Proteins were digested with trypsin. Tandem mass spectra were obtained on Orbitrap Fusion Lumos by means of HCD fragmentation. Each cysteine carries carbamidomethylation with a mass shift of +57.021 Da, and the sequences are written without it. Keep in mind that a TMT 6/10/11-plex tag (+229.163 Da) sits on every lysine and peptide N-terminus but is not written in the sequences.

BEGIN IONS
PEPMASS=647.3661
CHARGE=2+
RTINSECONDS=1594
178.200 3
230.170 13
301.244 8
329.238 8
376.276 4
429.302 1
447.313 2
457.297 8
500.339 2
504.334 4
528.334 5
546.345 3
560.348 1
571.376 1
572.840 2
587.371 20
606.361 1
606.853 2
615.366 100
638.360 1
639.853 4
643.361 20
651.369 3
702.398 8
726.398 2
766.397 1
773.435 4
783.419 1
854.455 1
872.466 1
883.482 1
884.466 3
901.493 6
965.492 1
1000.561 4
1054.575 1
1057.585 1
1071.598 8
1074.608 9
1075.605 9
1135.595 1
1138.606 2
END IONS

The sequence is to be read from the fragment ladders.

The precursor m/z of 647.3661 at charge 2+ translates to a neutral mass of 1292.718 Da.

Series: y; read from: C-terminus; start: water plus a proton (19.018):
y1 376.276: +357.258 = K(+229.16)
y2 447.313: +71.037 = A
y3 504.334: +57.021 = G
y4 651.369: +147.035 = M(+15.99)
y5 766.397: +115.028 = a gap consistent with D
y7 965.492: +199.095 = tentatively A + Q, order unknown
From the end of the y ladder to the whole peptide (MH+): 328.23 = V with the terminal +229.16

The b ions, taken from the N-terminus, build up from a proton (1.007):
b1 329.238: +328.231 = V with the terminal +229.16
b2 457.297: +128.059 = Q
b3 528.334: +71.037 = A
b4 643.361: +115.027 = a gap consistent with D

Together the steps give VQA(115.027 Da)M[+15.9949]GAK, with each open stretch written as its mass.

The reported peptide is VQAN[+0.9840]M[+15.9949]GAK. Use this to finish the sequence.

115.027 Da is N[+0.9840], whose residues add up to 115.027.
Calculated mass 1292.716 Da; observed 1292.718 Da.

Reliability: 0.99
Peak labels:
intact tag	230.170
a1	301.244
b1	329.238
y1	376.276
a2	429.302
y2	447.313
b2	457.297
a3	500.339
y3	504.334
b3	528.334
y4-CH4SO	587.371
a4	615.366
prec-H2O++	638.360
b4	643.361
y4	651.369
y5-CH4SO	702.398
b5-CH4SO	726.398
y5	766.397
y6-CH4SO	773.435
b6-CH4SO	783.419
b7-CH4SO	854.455
y7-CH4SO	901.493
y7	965.492